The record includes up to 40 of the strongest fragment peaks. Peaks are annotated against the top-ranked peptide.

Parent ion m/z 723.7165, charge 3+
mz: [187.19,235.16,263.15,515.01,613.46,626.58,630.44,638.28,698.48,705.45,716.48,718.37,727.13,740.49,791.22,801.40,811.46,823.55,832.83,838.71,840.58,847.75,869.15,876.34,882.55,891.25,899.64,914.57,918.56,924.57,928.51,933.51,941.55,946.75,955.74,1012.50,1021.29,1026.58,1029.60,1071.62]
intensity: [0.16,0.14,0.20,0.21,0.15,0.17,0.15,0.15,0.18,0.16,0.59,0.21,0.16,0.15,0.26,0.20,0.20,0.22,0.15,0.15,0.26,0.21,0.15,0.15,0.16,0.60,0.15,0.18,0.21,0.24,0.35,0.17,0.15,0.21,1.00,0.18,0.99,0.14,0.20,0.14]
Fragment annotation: 630.44 (y5); 840.58 (y7 +PI); 941.55 (y8 +T); 626.58 (y10++ +YF); 791.22 (y13++ +ESL); 847.75 (y14++ +L); 891.25 (y15++ +S); 955.74 (y16++ +E); 1021.29 (y17++ +M); 718.37 (b6); 918.56 (b8 +SL); 613.46 (y5-NH3); 823.55 (y7-NH3); 924.57 (y8-NH3); 838.71 (y14-H2O++); 946.75 (y16-H2O++)
What it could be:
1) KMESLESLYFTPIPTRTR [99%]
Formula: C97H157N25O29S
Monoisotopic mass: 2168.1300 Da
Matched intensity: 53%
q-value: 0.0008
Source protein: Nuclear mitotic apparatus protein 1 isoform X1 (NUMA1, A0ABM5FVN3)
Precursor neutral mass: 2168.128 Da

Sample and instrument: Sample from Pogona vitticeps. The digesting enzyme was trypsin. Instrument = Orbitrap Fusion Lumos. Expect fragment mass errors of up to 0.5 m/z.